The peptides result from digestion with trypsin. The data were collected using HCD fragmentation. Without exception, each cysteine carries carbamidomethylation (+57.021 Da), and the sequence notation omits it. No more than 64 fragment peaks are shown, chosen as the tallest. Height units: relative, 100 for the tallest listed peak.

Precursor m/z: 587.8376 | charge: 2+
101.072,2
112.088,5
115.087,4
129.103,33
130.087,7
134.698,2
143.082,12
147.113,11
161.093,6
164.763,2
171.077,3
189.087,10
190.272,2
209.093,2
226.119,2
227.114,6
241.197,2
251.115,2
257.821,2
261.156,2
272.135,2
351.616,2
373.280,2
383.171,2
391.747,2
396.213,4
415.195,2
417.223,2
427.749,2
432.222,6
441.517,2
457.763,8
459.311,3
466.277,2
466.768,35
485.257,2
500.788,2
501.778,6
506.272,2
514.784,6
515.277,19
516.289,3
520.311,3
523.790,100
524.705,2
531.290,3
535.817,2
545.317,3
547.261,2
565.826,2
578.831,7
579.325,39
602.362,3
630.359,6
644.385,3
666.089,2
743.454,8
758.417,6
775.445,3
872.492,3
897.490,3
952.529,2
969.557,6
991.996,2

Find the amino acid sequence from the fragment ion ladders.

The precursor ion at m/z 587.8376 carries charge 2+, so its neutral mass is 1173.661 Da.

The y ladder begins at 19.018 (water plus a proton) and is read from the C-terminus:
y1 147.113: +128.095 = K
y2 261.156: +114.043 = N
y4 545.317: +284.161 = a gap (could be Q + R, in either order)
y5 644.385: +99.068 = V
y6 743.454: +99.069 = V
MH+ - last y ion: 431.21 = an unread stretch

Start at 1.007 (a proton) and follow the b series from the N-terminus:
b2 189.087: +188.080 = a gap (could be G + M, or S + T, in either order)
b4 432.222: +243.135 = a gap (could be D + K, or R + S, in either order)
b5 531.290: +99.068 = V
b6 630.359: +99.069 = V
b7 758.417: +128.058 = Q
What remains between the final b ion and the whole peptide (MH+, less water)? 398.24 = an unread stretch

Across the two ladders, b 758.417 to the complement of y 261.156: 156.10 = R

That gives {188.080}{243.135}VVQRNK; these steps do not settle the rest.

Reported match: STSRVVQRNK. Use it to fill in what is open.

ST accounts for the 188.080 gap (calc. 188.080).
SR accounts for the 243.135 gap (calc. 243.133).
Total: 1173.658 Da calculated, 1173.661 Da from the precursor.

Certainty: 99%
Marked peaks:
101.072  imm(Q)
112.088  imm(R-NH3)
129.103  y1-H2O+
130.087  y1-NH3+
147.113  y1+
161.093  a2+
171.077  b2-H2O+
189.087  b2+
261.156  y2+
415.195  b4-NH3+
432.222  b4+
457.763  b8++
506.272  b9-NH3++
514.784  b9++
531.290  b5+
545.317  y4+
578.831  precursor-H2O++
579.325  precursor-NH3++
602.362  a6+
630.359  b6+
644.385  y5+
743.454  y6+
758.417  b7+
897.490  b8-NH3+
969.557  y8-NH3+